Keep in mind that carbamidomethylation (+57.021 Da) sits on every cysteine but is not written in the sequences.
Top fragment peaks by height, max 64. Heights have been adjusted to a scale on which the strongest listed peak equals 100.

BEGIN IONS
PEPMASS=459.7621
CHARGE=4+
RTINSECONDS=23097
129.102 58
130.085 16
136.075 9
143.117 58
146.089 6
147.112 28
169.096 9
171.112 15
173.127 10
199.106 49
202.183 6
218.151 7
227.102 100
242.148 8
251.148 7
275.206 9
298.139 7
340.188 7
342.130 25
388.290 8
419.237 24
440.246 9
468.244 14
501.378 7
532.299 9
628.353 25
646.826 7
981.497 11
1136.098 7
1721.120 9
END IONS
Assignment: GLAPEIPEDLYHLIKK (0.99)
PTMs: none; Elemental formula: C86H138N20O24; Calculated monoisotopic mass: 1835.0193 Da; Error: +0.0 ppm; Intensity explained: 89%; Bond coverage: 8 of 15; Protein: Small ribosomal subunit protein uS15 (TRIADDRAFT_36727, B3SBL0); Residues: 79-94; Order not fixed by the main ion series: G1-L2, P4-E5, P7-H12
Explained peaks: 147.112 [y1], 275.206 [y2], 388.290 [y3], 501.378 [y4], 628.353 [y10 2+], 419.237 [y10 3+], 532.299 [y13 3+], 171.112 [b2], 242.148 [b3], 468.244 [b5], 129.102 [y1-H2O], 130.085 [y1-NH3], 143.117 [a2], 440.246 [a5], 169.096 [int. AP], 199.106 [int. PE-CO], 227.102 [int. PE], 251.148 [int. HL], 298.139 [int. APE], 340.188 [int. PEI], 342.130 [int. PED], 136.075 [Imm-Y]

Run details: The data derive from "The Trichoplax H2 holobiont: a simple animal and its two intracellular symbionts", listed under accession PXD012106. Sample: Trichoplax sp. H2. Sample conditions: material: whole animals. Protease: trypsin. Acquisition details: instrument Q Exactive, fragmentation HCD.